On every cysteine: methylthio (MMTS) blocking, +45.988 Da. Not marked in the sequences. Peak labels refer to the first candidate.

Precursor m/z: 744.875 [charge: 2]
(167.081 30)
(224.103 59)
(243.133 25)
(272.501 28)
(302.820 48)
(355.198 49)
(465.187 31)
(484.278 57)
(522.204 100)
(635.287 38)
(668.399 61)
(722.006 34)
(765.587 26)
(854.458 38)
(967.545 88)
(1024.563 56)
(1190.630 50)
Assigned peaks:
465.187  y4
522.204  y5
635.287  y6
243.133  b2
484.278  b4
668.399  b6
854.458  b8
967.545  b9
1024.563  b10
1190.630  b12-H2O
355.198  int LGPS
Possible sequences:
1) ELLQLADALGPSIC: 90%
Modifications: only the fixed ones | Formula: C64H109N15O21S2 | Calculated monoisotopic mass: 1487.7364 Da | Intensity explained: 72% | Protein: Uridine 5'-monophosphate synthase (UMPS, P11172) | Residues: 265-278 | Cleavage: one end was not made by the enzyme | Order not fixed by the main ion series: E1-L2, L3-Q4, L5-A6, D7-A8, P11-C14

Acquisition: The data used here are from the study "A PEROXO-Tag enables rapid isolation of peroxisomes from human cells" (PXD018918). Species sampled: Homo sapiens. Recorded for this sample: strain: HEK293T; material: whole-cell lysate; extract: none (whole-cell digest); pool: Control-PEROXO and HA-PEROXO cells combined, high pH fractionated. Proteolytic enzyme: trypsin. Acquired on Q Exactive HF-X.